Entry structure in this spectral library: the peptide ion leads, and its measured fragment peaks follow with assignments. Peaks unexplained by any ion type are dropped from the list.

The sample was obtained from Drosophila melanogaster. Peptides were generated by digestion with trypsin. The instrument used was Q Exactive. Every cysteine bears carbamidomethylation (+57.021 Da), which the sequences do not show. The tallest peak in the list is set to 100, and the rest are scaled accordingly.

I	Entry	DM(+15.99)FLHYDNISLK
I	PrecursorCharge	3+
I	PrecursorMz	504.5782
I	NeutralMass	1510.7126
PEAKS
110.071 (50) = Imm-H,
120.081 (27) = Imm-F,
129.102 (42) = y1-H2O,
130.086 (38) = y1-NH3,
136.076 (63) = Imm-Y,
147.112 (50) = y1,
199.071 (36) = b2-CH4SO,
260.197 (17) = y2,
263.069 (14) = b2,
347.229 (39) = y3,
398.219 (31) = internal FLH,
460.310 (6) = y4,
483.246 (5) = precursor-CH4SO+++,
551.799 (4) = y9++,
574.357 (17) = y5,
625.330 (21) = y10++,
672.350 (4) = y6-NH3,
689.379 (19) = y6,
852.444 (51) = y7,
989.508 (100) = y8
Match confidence: 99%

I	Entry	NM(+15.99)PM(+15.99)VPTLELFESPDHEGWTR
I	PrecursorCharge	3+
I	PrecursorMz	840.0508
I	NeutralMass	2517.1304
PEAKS
110.072 (4) = Imm-H,
120.081 (15) = Imm-F,
175.119 (5) = y1,
181.097 (12) = internal PT-H2O,
187.145 (3) = internal TL-CO,
198.087 (5) = b2-CH4SO,
199.107 (3) = internal PT,
215.141 (4) = internal TL,
243.134 (3) = internal LE,
245.059 (10) = b2-NH3,
245.095 (41) = internal M(+15.99)P,
262.085 (32) = b2,
344.164 (25) = internal PM(+15.99)V,
441.233 (6) = internal PTLE,
519.268 (11) = y4,
554.317 (3) = internal PTLEL,
701.388 (3) = internal PTLELF,
785.373 (8) = y6,
858.405 (4) = y14++,
957.453 (9) = y16++,
997.443 (17) = y8,
1006.983 (14) = y17++,
1084.470 (37) = y9,
1129.046 (29) = y19++,
1213.513 (7) = y10,
1360.575 (16) = y11,
1913.882 (100) = y16,
2257.053 (58) = y19
Match confidence: 99%

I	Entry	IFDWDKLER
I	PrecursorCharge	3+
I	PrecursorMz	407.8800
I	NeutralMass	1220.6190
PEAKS
120.081 (100) = Imm-F,
158.092 (3) = y1-NH3,
159.092 (54) = Imm-W,
175.119 (40) = y1,
233.165 (21) = a2,
235.108 (11) = internal FD-CO,
244.129 (2) = internal DK,
261.157 (2) = b2,
263.103 (11) = internal FD,
273.175 (3) = y4++,
274.118 (23) = internal DW-CO,
302.113 (11) = internal DW,
304.162 (11) = y2,
417.247 (31) = y3,
423.727 (24) = y6++,
481.241 (27) = y7++,
545.340 (63) = y4,
545.774 (3) = y8-H2O++,
554.771 (12) = y8++,
643.339 (3) = y5-NH3,
660.364 (53) = y5,
829.420 (18) = y6-NH3,
846.449 (24) = y6,
944.446 (6) = y7-NH3,
961.465 (15) = y7
Match confidence: 99%

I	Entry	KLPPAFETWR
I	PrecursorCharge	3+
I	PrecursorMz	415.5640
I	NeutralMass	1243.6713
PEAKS
120.081 (100) = Imm-F,
159.092 (10) = Imm-W,
175.119 (22) = y1,
195.113 (3) = internal PP,
224.174 (3) = b2-H2O,
266.150 (11) = internal PPA,
311.240 (3) = a3,
339.239 (9) = b3,
361.197 (6) = y2,
462.247 (36) = y3,
490.306 (4) = b5-NH3,
507.327 (21) = b5,
591.290 (35) = y4
Match confidence: 99%

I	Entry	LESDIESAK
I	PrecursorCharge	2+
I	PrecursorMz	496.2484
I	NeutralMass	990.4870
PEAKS
102.055 (13) = Imm-E,
129.103 (22) = y1-H2O,
130.087 (14) = y1-NH3,
147.113 (18) = y1,
201.123 (6) = y2-NH3,
209.102 (2) = y4-NH3++,
215.139 (87) = a2,
218.150 (6) = y2,
243.134 (32) = b2,
305.182 (20) = y3,
330.165 (4) = b3,
416.214 (5) = y4-H2O,
434.228 (8) = y4,
445.194 (4) = b4,
547.307 (26) = y5,
662.339 (4) = y6,
749.369 (100) = y7,
860.392 (4) = y8-H2O,
878.409 (18) = y8
Match confidence: 99%